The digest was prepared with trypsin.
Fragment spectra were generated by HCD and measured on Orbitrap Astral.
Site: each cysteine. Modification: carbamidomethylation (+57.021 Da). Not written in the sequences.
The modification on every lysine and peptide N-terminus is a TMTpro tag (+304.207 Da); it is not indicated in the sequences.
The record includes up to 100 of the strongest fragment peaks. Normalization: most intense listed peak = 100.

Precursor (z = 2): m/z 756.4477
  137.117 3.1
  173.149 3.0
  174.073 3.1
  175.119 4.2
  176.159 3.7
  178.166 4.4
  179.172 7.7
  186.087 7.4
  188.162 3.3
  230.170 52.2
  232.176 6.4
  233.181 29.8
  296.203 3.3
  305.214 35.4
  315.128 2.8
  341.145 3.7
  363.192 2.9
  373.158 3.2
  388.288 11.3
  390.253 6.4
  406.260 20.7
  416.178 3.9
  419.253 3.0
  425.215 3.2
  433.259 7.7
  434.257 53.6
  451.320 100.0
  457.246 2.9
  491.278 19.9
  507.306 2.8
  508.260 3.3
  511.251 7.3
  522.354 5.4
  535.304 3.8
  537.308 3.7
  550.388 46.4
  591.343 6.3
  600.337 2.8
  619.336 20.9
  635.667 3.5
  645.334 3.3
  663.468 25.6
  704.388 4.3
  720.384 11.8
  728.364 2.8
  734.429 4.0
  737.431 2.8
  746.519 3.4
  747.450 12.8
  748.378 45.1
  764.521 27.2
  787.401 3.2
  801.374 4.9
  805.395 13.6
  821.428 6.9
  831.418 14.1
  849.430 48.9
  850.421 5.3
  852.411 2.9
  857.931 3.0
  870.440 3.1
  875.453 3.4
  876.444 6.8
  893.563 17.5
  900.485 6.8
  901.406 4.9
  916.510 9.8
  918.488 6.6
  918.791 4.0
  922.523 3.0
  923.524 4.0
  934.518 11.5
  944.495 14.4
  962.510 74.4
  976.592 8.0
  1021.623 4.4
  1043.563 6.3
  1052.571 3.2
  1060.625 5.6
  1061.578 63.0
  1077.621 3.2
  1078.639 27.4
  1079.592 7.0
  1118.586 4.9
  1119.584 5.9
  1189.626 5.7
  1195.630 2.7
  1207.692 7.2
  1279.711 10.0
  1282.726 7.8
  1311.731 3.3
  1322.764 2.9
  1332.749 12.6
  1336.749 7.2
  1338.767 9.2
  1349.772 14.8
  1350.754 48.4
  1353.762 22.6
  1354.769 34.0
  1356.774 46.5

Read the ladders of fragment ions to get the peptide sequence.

The neutral mass calculated from the precursor m/z 756.4477 and charge 2+ is 1510.881 Da.

Reading the y ions from the C-terminus, with water plus a proton (19.018) as the start:
y1 451.320: +432.302 = K(+304.21)
y2 550.388: +99.068 = V
y3 663.468: +113.080 = L/I
y4 764.521: +101.053 = T
y5 893.563: +129.042 = E
y6 1021.623: +128.060 = Q
y7 1078.639: +57.016 = G
Last y -> MH+ (whole peptide): 433.25 = E with the terminal +304.21

With a proton (1.007) as the starting point, the b ladder from the N-terminus reads:
b1 434.257: +433.250 = E with the terminal +304.21
b2 491.278: +57.021 = G
b3 619.336: +128.058 = Q
b4 748.378: +129.042 = E
b5 849.430: +101.052 = T
b6 962.510: +113.080 = L/I
b7 1061.578: +99.068 = V
From the last b ion to the whole peptide (MH+ - H2O): 432.30 = K(+304.21)

The peptide matched here is EGQETLVK; its mass is calculated as 1510.885 Da. The mass differences alone cannot distinguish L from I.

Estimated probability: 0.99
Peaks accounted for: 186.087 is internal GQ; 305.214 is intact tag; 315.128 is internal GQE; 406.260 is a1; 416.178 is internal GQET; 434.257 is b1; 451.320 is y1; 491.278 is b2; 550.388 is y2; 591.343 is a3; 619.336 is b3; 663.468 is y3; 720.384 is a4; 747.450 is prec-H2O++; 748.378 is b4; 764.521 is y4; 821.428 is a5; 831.418 is b5-H2O; 849.430 is b5; 893.563 is y5; 934.518 is a6; 944.495 is b6-H2O; 962.510 is b6; 1021.623 is y6; 1043.563 is b7-H2O; 1060.625 is y7-H2O; 1061.578 is b7; 1078.639 is y7